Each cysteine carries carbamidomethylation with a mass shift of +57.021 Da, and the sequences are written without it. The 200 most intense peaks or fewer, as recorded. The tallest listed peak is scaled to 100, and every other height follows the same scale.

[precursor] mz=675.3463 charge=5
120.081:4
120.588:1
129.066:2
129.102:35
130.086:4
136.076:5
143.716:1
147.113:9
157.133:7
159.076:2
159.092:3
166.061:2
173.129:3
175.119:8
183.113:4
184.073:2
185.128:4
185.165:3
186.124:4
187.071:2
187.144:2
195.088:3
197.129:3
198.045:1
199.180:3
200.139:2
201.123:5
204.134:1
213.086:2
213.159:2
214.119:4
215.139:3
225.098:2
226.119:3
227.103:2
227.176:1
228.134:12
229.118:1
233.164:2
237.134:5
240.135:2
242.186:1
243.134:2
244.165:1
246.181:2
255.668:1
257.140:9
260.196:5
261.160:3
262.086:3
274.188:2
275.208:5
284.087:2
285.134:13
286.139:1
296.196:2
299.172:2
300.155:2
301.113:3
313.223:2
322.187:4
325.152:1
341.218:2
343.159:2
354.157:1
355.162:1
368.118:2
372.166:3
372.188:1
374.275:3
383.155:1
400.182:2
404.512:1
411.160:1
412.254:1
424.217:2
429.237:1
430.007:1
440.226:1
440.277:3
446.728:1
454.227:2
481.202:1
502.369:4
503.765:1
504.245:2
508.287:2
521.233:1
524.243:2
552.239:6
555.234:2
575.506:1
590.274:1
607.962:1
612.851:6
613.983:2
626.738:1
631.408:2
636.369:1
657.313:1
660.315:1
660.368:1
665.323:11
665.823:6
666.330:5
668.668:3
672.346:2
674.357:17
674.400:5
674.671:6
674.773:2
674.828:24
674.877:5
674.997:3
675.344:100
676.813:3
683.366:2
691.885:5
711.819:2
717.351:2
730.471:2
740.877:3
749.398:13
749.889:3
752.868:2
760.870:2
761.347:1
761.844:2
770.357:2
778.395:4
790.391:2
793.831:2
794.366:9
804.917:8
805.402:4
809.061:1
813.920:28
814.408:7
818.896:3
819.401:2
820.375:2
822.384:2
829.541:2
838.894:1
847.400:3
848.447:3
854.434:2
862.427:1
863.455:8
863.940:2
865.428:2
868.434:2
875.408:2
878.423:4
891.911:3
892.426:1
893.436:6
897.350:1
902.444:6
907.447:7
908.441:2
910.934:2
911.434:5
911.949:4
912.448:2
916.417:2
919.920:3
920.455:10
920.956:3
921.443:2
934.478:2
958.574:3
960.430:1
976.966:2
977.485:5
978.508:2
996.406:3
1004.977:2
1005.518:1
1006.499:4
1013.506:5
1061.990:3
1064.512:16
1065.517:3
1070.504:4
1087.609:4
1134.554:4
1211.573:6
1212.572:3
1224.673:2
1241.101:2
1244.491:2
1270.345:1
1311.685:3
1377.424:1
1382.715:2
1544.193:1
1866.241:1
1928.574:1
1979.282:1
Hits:
* AGVLADDHLIEVNGENVEDASHEEVVEKVKK	0.99
Modified residues: none | Formula: C144H234N40O53 | Calculated mass: 3371.6845 Da | Precursor mass error: +3.1 ppm | Cleavages seen: 18 of 30 | Order not fixed by the main ion series: A1-G2, D6-L9, I10-N13, G14-E15, A20-S21, H22-V25
Annotated peaks:
m/z 129.066: b_2
m/z 129.102: y_1-H2O
m/z 130.086: y_1-NH3
m/z 147.113: y_1
m/z 200.139: a_3
m/z 228.134: b_3
m/z 244.165: y_6³⁺
m/z 275.208: y_2
m/z 300.155: LAD internal
m/z 301.113: NGE internal
m/z 313.223: a_4
m/z 325.152: EVN-H2O internal
m/z 341.218: b_4
m/z 343.159: EVN internal
m/z 368.118: DDH internal
m/z 374.275: y_3
m/z 400.182: EVNG internal
m/z 411.160: DASH internal
m/z 412.254: b_5
m/z 446.728: b_9²⁺
m/z 481.202: DDHL internal
m/z 502.369: y_4
m/z 612.851: y_10²⁺
m/z 613.983: y_16³⁺
m/z 631.408: y_5
m/z 675.344: precursor⁵⁺
m/z 683.366: y_12-NH3²⁺
m/z 691.885: y_12²⁺
m/z 749.398: y_13²⁺
m/z 804.917: y_14-H2O²⁺
m/z 805.402: y_14-NH3²⁺
m/z 813.920: y_14²⁺
m/z 863.455: y_15²⁺
m/z 865.428: b_17-NH3²⁺
m/z 1013.506: y_18²⁺

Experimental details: This one is from Homo sapiens. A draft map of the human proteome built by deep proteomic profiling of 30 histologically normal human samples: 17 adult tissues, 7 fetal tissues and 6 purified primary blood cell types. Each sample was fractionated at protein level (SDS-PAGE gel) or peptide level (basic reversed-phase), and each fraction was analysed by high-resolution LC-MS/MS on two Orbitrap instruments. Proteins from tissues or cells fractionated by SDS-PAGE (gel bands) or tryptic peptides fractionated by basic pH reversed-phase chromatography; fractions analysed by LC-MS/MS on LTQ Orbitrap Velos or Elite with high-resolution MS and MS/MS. Recorded for this sample: clinical group: histologically normal; time: fetal; material: liver; extract: basic reversed-phase peptide fractionation; method: basic reversed-phase fractionation, LTQ Orbitrap Elite; fraction: 34. Digestion: trypsin. Acquired with HCD fragmentation.